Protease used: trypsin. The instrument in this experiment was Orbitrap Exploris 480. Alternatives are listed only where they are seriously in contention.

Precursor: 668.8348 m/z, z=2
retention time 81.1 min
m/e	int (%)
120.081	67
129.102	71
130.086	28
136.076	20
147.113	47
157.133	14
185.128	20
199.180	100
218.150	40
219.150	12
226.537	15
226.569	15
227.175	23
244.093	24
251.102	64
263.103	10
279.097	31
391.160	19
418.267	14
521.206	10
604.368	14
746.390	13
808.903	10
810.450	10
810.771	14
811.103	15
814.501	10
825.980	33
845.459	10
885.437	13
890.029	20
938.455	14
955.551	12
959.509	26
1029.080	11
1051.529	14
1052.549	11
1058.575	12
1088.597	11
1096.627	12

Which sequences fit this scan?
DYVNVDELLEK
Assignment confidence: 99%
Competing matches: n/a

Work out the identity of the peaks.
129.102	y1-H2O
130.086	y1-NH3
136.076	Imm-Y
147.113	y1
251.102	a2
279.097	b2
746.390	y6
845.459	y7
959.509	y8
1058.575	y9